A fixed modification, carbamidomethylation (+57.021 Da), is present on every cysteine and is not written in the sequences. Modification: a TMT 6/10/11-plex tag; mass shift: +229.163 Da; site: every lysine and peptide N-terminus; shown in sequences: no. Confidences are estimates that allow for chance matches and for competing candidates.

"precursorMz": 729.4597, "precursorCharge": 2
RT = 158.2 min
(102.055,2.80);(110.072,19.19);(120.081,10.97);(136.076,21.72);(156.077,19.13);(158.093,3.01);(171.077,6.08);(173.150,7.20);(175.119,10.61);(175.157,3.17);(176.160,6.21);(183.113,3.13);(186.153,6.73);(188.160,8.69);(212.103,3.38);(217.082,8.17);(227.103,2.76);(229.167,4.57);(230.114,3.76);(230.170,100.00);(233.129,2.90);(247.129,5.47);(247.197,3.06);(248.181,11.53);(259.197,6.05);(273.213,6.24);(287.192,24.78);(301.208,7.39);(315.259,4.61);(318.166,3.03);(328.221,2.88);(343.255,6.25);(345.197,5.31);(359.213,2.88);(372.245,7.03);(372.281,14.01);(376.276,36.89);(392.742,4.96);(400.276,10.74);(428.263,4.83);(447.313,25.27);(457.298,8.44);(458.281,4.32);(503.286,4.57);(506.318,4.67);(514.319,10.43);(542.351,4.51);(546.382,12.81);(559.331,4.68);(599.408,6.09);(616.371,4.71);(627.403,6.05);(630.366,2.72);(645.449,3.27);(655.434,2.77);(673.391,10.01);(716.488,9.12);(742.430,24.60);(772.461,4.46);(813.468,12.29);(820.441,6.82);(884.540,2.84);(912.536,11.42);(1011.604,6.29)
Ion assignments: y1+ (376.28); y2+ (447.31); y3+ (546.38); y4+ (645.45); y5+ (716.49); b1+ (287.19); b2+ (400.28); b3+ (457.30); b4+ (514.32); b5+ (627.40); b6+ (742.43); b7+ (813.47); b8+ (912.54); b9+ (1011.60); a1+ (259.20); a2+ (372.28); a5+ (599.41); a8+ (884.54); intact tag (230.17)
Ranked matches: {"GLGGLDAVVAK": "high"}
Modifications: only the fixed ones; Molecular formula: C60[13C]8H118N14[15N]2O18; Theoretical neutral mass: 1456.9019 Da; Error: +2.0 ppm; Explained intensity: 54%; Order not fixed by the main ion series: none

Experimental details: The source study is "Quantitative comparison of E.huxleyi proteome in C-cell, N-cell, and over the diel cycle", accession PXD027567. The sample was prepared from Emiliania huxleyi. Protease for the digest: trypsin. Instrument: Q Exactive HF; fragmentation: HCD.